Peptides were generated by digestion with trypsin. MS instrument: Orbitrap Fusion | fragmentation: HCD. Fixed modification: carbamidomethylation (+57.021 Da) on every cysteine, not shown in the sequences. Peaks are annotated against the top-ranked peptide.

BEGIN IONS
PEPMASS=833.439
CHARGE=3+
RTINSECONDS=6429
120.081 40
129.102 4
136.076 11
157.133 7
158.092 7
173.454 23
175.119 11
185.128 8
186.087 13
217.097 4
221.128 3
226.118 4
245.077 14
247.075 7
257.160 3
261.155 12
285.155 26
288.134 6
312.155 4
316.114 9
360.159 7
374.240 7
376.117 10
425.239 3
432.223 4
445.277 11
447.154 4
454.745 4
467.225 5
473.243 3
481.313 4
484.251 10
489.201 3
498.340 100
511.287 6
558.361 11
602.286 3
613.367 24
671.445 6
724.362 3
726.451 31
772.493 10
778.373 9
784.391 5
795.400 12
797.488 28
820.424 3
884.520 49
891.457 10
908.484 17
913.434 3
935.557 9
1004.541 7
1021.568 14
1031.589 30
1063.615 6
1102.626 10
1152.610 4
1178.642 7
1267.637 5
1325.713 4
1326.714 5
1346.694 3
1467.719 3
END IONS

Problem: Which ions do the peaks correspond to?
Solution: y1 +R = 175.12, y4 +PLI = 498.34, y5 +D = 613.37, y6 +L = 726.45, y7 +A = 797.49, y8 +S = 884.52, y9 +F = 1031.59, y10 +A = 1102.63, y12 +DE = 1346.69, b2 +AL = 185.13, b5 +ANN = 484.25, b8 +PDV = 795.40, b9 +L = 908.48, b10 +L = 1021.57, b11 +M = 1152.61, b12 +D = 1267.64, b14 +EA = 1467.72, y1-NH3 = 158.09, y4-NH3 = 481.31, b5-NH3 = 467.23, b8-NH3 = 778.37, b9-NH3 = 891.46, b10-NH3 = 1004.54, a2 = 157.13, internal DE = 245.08, internal MD = 247.08, internal PDV = 312.16, internal DEA = 316.11, internal LMD = 360.16, internal MDE = 376.12, internal PDVL = 425.24, internal MDEA = 447.15, internal LLMD = 473.24, internal LMDE = 489.20, immonium F = 120.08

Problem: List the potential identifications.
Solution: ALANNPDVLLMDEAFSALDPLIR
Assignment confidence: 0.99
Likely co-fragmented peptide: NAVFYGASNFTFDGAYTILAINK/3 at m/z 833.09, with b2 = 186.09, y2 = 261.16, b3 = 285.16, y3 = 374.24, b4 = 432.22, y4 = 445.28, y5 = 558.36, y6 = 671.45, y7 = 772.49, y8 = 935.56, y10 = 1063.62, y11 = 1178.64, y12 = 1325.71